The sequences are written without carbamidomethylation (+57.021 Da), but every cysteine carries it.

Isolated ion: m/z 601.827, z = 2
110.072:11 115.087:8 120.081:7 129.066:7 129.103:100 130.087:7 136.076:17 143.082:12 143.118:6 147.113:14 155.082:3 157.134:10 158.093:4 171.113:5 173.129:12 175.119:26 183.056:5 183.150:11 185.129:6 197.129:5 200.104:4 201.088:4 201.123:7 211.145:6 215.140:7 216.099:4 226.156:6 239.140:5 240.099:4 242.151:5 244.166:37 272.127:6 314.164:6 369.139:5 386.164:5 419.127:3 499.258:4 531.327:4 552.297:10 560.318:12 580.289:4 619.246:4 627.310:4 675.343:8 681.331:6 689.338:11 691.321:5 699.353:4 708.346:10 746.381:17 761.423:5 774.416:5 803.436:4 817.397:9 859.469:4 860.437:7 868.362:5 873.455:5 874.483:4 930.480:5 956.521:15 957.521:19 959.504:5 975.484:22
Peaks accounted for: 129.103: y1-H2O; 244.166: y2; 975.484: y9; 147.113: y1; 552.297: y10²⁺; 130.087: y1-NH3; 226.156: y2-H2O; 211.145: b2-NH3; 803.436: y7
Candidate: VKGDMDISLPK, firm, 99%
Chemical formula: C52H91N13O17S
Bonds covered: 5 of 10
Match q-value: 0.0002
Taxon: Homo sapiens

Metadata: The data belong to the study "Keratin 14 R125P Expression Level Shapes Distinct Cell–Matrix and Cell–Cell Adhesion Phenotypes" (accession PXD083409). The material is from Homo sapiens. Recorded for this sample: material: integrin adhesion complexes from keratinocytes; time: 72 h culture; extract: DTBP-crosslinked integrin adhesion complex isolation, in-gel trypsin digestion. The protease used was trypsin. Instrument of acquisition: Q Exactive HF.